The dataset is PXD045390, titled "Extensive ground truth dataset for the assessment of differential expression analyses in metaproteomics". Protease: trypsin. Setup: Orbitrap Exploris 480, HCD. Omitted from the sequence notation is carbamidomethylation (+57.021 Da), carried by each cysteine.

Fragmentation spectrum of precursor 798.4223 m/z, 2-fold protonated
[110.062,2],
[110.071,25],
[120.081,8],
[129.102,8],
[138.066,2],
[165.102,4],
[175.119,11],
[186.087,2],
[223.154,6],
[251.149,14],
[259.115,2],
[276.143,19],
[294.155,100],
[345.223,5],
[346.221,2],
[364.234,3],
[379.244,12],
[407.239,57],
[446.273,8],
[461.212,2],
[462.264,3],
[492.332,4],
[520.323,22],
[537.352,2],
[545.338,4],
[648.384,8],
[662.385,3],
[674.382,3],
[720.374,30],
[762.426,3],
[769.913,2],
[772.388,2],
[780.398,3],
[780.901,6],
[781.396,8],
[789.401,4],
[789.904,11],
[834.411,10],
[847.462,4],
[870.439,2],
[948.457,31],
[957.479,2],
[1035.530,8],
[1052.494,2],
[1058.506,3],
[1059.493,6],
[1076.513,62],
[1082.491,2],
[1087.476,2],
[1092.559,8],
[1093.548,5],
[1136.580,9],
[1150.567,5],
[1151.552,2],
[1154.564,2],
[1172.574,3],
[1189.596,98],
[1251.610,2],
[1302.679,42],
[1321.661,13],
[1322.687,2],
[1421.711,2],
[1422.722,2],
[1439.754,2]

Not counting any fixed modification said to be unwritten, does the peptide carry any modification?
No modification to report.

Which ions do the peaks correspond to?
y1 175.119, y3 345.223, y4 446.273, y5 545.338, y6 674.382, y7 834.411, y8 948.457, y9 1076.513, y10 1189.596, y11 1302.679, y12 1439.754, y12++ 720.374, y13++ 769.913, b3 294.155, b4 407.239, b5 520.323, b6 648.384, b7 762.426, b10 1150.567, b11 1251.610, b13 1421.711, y9-H2O 1058.506, y9-NH3 1059.493, y10-NH3 1172.574, y12-NH3 1422.722, b3-H2O 276.143, a2 129.102, a4 379.244, a5 492.332, precursor-NH3++ 789.904, HI-CO internal 223.154, HI internal 251.149, HII internal 364.234, H immonium 110.071

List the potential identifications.
GVHIIQNCEVTGIR (confidence 99%)

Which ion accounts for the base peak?
The ion observed at m/z 294.155 is b3. It represents the first 3 residues (GVH), charge 1+.

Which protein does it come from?
Sarcosine oxidase subunit beta (soxB1, Q1MBR8, Rhizobium johnstonii), residues 199 to 212; the same sequence is also encoded elsewhere (other genes: 15).

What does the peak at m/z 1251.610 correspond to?
m/z 1251.610, ion b11, the first 11 residues (GVHIIQNCEVT), charge 1+.

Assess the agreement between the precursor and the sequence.
Calculation gives m/z 798.4198, hence an error of +3.2 ppm.